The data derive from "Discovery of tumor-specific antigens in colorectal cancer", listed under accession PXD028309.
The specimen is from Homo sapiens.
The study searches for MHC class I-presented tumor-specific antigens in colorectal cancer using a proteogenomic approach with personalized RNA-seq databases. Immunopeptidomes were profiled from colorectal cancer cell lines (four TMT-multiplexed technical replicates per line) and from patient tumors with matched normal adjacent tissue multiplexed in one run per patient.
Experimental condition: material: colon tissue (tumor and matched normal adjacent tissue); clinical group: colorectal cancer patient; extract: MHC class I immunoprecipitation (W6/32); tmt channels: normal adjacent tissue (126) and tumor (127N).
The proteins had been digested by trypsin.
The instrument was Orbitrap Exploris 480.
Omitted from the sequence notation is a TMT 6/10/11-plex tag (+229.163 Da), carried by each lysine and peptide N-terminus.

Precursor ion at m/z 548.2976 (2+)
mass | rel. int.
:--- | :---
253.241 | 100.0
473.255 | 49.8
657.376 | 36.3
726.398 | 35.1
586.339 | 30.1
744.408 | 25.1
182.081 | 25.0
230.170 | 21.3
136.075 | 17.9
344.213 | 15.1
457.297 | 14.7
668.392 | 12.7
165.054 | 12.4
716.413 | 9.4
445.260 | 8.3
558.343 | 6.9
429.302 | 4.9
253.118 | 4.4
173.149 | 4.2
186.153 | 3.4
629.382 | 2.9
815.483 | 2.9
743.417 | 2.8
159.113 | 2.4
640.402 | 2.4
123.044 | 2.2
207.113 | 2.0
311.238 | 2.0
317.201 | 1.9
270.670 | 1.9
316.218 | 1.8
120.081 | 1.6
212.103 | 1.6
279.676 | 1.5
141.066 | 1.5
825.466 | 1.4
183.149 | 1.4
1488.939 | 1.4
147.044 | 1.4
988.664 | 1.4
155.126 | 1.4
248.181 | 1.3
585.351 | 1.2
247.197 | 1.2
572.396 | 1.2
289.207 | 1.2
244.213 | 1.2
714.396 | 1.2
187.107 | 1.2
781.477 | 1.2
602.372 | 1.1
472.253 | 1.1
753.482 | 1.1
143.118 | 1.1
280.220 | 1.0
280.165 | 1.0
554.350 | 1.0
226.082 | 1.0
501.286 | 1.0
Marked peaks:
182.081 y1
253.118 y2
344.213 b1
473.255 b2
586.339 b3
657.376 b4
744.408 b5
726.398 b5-H2O
825.466 b6-H2O
316.218 a1
445.260 a2
558.343 a3
629.382 a4
716.413 a5
159.113 SV-CO internal
187.107 SV internal
136.075 Imm-Y
230.170 intact tag
Match: NEIASVAY (almost certain, 99%)
Chemical formula: C46[13C]4H79N10[15N]O16
Precursor error: -0.4 ppm
Cleavages seen: 7 of 7
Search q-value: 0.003
Protein match: Eukaryotic translation initiation factor 3 subunit D (EIF3D, O15371)
Residues: 351-358
Protein's organism: Homo sapiens
Neutral mass: 1094.581 Da
Order not shown by the fragments: none